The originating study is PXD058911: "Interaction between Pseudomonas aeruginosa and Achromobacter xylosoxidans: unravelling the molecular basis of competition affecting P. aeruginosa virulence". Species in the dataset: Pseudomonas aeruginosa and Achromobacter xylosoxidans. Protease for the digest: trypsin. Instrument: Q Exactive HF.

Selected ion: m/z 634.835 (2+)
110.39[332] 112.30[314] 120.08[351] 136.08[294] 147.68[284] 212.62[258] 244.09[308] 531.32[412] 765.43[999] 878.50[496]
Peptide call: GADFIAYGSIVR
ID confidence: 0.90
Mods: none
Elemental formula: C58H89N15O17
Intensity explained: 71%
Backbone bonds with an ion: 4 of 11
Protein match: Tol-Pal system protein TolB (tolB, A0A0D6FYE5)
Location: 108-119
Organism: Alcaligenes xylosoxydans
Precursor neutral mass: 1267.655 Da
Fragment ions: 120.08 is Imm-F | 136.08 is Imm-Y | 244.09 is b3 | 531.32 is y5 | 765.43 is y7 | 878.50 is y8